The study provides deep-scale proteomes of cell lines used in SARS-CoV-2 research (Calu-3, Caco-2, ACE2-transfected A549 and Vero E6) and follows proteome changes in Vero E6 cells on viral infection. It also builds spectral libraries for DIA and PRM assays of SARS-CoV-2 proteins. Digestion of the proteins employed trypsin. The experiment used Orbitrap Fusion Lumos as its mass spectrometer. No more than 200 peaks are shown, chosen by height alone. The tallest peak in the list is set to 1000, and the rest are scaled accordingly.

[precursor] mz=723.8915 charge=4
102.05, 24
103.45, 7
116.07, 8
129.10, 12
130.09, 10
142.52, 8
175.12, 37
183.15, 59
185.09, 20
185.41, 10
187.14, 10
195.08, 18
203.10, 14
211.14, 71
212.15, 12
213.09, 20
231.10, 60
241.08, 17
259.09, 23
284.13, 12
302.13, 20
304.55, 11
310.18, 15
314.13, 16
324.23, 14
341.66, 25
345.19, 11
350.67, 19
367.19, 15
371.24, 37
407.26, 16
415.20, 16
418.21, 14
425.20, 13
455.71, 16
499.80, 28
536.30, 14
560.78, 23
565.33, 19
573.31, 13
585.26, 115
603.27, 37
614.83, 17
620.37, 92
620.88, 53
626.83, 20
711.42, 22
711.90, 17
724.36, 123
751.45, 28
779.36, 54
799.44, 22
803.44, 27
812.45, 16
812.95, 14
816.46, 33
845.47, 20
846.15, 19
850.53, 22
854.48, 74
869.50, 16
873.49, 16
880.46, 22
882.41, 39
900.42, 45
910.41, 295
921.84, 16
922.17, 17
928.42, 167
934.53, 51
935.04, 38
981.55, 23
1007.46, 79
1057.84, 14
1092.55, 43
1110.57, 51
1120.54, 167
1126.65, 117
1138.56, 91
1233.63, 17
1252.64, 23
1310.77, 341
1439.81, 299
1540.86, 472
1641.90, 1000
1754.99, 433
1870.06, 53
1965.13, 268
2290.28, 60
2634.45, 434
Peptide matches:
1. EETSRPPMPLITTEALQMVQLRPVR - confident
Mods: none
Theoretical neutral mass: 2891.5361 Da
Explained intensity: 84%
Cleavages seen: 16 of 24
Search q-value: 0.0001
Precursor neutral mass: 2891.537 Da
Stretches of unproven order: T3-R5, P7-M8, M18-R22, P23-V24
Explained peaks:
102.05,a1
175.12,y1
183.15,int. PL-CO
185.09,int. TT-H2O
203.10,int. TT
211.14,int. PL
212.15,int. PL iso1
231.10,a2
241.08,b2-H2O
259.09,b2
284.13,int. TEA-H2O
302.13,int. TEA
324.23,int. PLI
341.66,b6-H2O^2
345.19,int. TSR
350.67,b6^2
371.24,y3
455.71,b8-H2O^2
499.80,y8^2
560.78,b10-H2O^2
585.26,b5-H2O
603.27,b5
620.37,y10^2
711.90,y12-NH3^2
751.45,y6-NH3
779.36,b7-H2O
812.45,y14-H2O^2
812.95,y14-H2O^2 iso1
850.53,y7-NH3
869.50,y15-NH3^2
900.42,a8
910.41,b8-H2O
921.84,y24^3
928.42,b8
934.53,y16^2
981.55,y8-NH3
1007.46,b9-H2O
1120.54,b10-H2O
1126.65,y9
1138.56,b10
1233.63,b11-H2O
1252.64,b22-H2O^2
1310.77,y11
1439.81,y12
1540.86,y13
1641.90,y14
1754.99,y15
1965.13,y17
2290.28,y20
2634.45,y23